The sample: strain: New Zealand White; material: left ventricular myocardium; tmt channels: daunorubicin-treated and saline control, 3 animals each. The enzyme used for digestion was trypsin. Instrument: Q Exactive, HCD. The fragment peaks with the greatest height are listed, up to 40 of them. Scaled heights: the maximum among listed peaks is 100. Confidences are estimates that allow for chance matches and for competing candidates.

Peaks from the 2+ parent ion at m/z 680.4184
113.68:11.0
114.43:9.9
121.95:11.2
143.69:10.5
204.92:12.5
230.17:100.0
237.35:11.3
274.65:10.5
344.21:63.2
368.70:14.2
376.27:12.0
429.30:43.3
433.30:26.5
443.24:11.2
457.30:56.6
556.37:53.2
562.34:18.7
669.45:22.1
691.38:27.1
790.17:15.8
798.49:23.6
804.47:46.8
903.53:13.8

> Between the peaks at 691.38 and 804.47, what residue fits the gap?
Observed difference: 113.09. Matching residue: leucine or isoleucine (L/I). Residue mass: 113.08.

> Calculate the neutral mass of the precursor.
M = (m/z − 1.00728) × 2 = 1358.822 Da.

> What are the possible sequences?
[TMT6plex]-NIVLEEGK[TMT6plex], confident, 99%

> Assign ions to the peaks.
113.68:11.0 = unknown
114.43:9.9 = unknown
121.95:11.2 = unknown
143.69:10.5 = unknown
204.92:12.5 = unknown
230.17:100.0 = whole tag
237.35:11.3 = unknown
274.65:10.5 = unknown
344.21:63.2 = b1
368.70:14.2 = unknown
376.27:12.0 = y1
429.30:43.3 = a2
433.30:26.5 = y2
443.24:11.2 = unknown
457.30:56.6 = b2
556.37:53.2 = b3
562.34:18.7 = y3
669.45:22.1 = b4
691.38:27.1 = y4
790.17:15.8 = unknown
798.49:23.6 = b5
804.47:46.8 = y5
903.53:13.8 = y6

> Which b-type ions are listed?
b1, b2, b3, b4 and b5.

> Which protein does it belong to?
ADF-H domain-containing protein (A0A5F9C8D3), residues 46 to 53.